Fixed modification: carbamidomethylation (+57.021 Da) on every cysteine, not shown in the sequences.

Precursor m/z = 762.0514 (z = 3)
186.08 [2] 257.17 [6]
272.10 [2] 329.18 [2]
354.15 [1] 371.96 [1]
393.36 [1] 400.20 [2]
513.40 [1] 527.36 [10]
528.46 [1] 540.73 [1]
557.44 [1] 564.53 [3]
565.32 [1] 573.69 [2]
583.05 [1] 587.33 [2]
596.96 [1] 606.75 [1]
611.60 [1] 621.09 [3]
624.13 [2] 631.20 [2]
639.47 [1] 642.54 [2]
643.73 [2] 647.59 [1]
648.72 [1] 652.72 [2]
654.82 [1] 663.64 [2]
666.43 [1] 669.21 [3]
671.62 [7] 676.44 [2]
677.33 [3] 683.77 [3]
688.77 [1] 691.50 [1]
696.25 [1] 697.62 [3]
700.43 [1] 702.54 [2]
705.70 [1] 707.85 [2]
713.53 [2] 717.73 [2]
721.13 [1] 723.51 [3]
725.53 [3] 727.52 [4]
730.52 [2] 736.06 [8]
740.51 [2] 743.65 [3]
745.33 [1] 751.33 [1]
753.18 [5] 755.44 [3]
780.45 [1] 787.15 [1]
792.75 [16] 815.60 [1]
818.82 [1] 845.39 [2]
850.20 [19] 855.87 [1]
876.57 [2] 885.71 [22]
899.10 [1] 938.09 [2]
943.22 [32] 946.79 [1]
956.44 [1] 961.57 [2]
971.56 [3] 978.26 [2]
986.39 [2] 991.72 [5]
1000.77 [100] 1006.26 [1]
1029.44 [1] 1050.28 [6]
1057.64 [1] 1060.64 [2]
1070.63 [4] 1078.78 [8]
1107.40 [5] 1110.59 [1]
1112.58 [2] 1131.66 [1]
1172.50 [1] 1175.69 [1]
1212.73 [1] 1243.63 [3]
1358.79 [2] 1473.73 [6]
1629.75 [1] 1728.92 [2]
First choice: AGGVDDADLETLRSELDVGVPR
How sure: 99%
Calculated mass: 2283.1343 Da | Intensity explained: 65% | Backbone bonds with an ion: 17 of 21 | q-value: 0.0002 | Neutral mass: 2283.132 Da | Order taken from the database: S14-E15, V18-V20, P21-R22
Peaks accounted for:
m/z 186.08: b3
m/z 257.17: a4
m/z 272.10: y2
m/z 527.36: y5
m/z 528.46: y5 isotope
m/z 564.53: y10++
m/z 621.09: y11++
m/z 642.54: y6
m/z 671.62: y12++
m/z 736.06: y13++
m/z 755.44: y7
m/z 792.75: y14++
m/z 850.20: y15++
m/z 885.71: y16++
m/z 943.22: y17++
m/z 971.56: y9
m/z 991.72: y18-H2O++
m/z 1000.77: y18++
m/z 1050.28: y19++
m/z 1078.78: y20++
m/z 1107.40: y21++

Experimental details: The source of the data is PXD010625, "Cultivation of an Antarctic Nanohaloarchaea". Conditions of this sample: run type: fraction series; organism: Candidatus Nanohaloarchaeum antarcticus with Halorubrum lacusprofundi (enrichment co-culture); material: cells (whole cell protein extract); extract: SDS-PAGE gel slice, in-gel trypsin digest; fraction: gel slice 95-175 kDa. Enzymatic digestion was performed using trypsin. Acquired on Orbitrap Fusion Lumos. The fragment scans are low resolution (about ±0.5 m/z).